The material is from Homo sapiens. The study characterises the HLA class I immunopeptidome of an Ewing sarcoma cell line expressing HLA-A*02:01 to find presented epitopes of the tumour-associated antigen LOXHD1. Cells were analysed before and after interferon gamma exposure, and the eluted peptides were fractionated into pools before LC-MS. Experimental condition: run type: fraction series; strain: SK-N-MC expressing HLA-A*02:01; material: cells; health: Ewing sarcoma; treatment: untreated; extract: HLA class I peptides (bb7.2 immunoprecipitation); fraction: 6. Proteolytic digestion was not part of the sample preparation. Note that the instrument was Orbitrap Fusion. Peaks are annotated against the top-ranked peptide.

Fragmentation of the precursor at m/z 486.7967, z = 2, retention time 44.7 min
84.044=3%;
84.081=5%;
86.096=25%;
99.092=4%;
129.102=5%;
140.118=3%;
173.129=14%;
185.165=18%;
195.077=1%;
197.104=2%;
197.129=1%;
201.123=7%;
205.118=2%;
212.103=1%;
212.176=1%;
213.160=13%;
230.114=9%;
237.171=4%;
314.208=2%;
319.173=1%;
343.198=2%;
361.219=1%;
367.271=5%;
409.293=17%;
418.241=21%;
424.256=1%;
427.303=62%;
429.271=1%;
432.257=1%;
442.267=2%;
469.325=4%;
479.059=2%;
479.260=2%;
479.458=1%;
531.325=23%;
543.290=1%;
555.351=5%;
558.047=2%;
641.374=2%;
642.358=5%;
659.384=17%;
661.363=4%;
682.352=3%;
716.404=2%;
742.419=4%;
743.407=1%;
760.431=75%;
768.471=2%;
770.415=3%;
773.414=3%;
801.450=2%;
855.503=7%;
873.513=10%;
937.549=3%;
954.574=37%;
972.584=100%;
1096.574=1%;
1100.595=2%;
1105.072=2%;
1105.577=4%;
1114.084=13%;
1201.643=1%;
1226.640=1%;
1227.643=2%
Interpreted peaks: y2+ = 205.118; y3+ = 361.219; y4+ = 418.241; y5+ = 531.325; y6+ = 659.384; y7+ = 760.431; y8+ = 873.513; b2+ = 213.160; b3+ = 314.208; b4+ = 442.267; b5+ = 555.351; b7+ = 768.471; b8+ = 855.503; y6-H2O+ = 641.374; y6-NH3+ = 642.358; y7-H2O+ = 742.419; y7-NH3+ = 743.407; b4-H2O+ = 424.256; a2+ = 185.165; parent+ = 972.584; internal TQ-H2O = 212.103; internal TQ = 230.114; internal LTQ = 343.198; imm(Q-NH3) = 84.044; imm(L/I) = 86.096
Best match: VLTQIGRSV, near certain, 99%
PTMs: none; Molecular formula: C42H77N13O13; Calculated mass: 971.5764 Da; Precursor mass error: +2.5 ppm; Backbone bonds with an ion: 8 of 8; Source protein: Voltage-gated monoatomic cation channel TMEM109 (TMEM109, Q9BVC6); Location: 53-61; Taxon: Homo sapiens; Stretches of unproven order: none